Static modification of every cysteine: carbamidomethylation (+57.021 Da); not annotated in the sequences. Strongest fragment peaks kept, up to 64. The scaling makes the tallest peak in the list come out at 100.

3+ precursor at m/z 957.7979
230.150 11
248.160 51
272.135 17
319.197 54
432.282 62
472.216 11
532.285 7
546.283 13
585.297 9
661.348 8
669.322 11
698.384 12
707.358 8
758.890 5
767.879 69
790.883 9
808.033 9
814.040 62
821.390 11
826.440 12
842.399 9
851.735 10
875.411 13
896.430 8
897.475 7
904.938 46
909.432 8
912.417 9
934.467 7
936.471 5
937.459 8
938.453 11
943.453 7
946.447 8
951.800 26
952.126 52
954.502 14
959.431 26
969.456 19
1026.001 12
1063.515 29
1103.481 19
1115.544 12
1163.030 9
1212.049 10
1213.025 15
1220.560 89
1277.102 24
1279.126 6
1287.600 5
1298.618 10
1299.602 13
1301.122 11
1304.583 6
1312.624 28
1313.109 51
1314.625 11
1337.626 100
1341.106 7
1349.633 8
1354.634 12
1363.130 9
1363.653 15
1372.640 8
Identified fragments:
y2 248.160
y3 319.197
y4 432.282
y6 661.348
y7 821.390
y8 934.467
y9 1063.515
y13 2+ 767.879
y16 2+ 959.431
b2 272.135
b4 472.216
b5 585.297
b6 698.384
b7 826.440
b8 897.475
b9 954.502
b10 2+ 546.283
b12 1337.626
b12 2+ 669.322
b14 2+ 790.883
b16 2+ 904.938
b17 2+ 969.456
b18 2+ 1026.001
b20 2+ 1163.030
b21 2+ 1220.560
b22 2+ 1277.102
b23 2+ 1312.624
b24 2+ 1363.130
y2-H2O 230.150
y24-NH3 2+ 1349.633
b16-NH3 2+ 896.430
b21-NH3 2+ 1212.049
b24-NH3 2+ 1354.634
p-H2O 3+ 951.800
p-NH3 3+ 952.126
Candidate: RDAELIQAGHMDSRLDELCNDIATK
How sure: 99%
Calculated mass: 2870.3651 Da
Error: +2.4 ppm
Share of listed intensity explained: 71%
Backbone bonds with an ion: 19 of 24
Source protein: Bromodomain-containing protein 8 (BRD8, Q9H0E9)
Position in protein: 124-148
Neutral mass: 2870.372 Da

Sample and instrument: In terms of species, the sample is from Homo sapiens. The sample: strain: U2OS; treatment: hydroxyurea; time: 24 h; extract: His10-SUMO-2 conjugate purification (denaturing). Digestion of the proteins employed trypsin. Note that fragmentation was by HCD.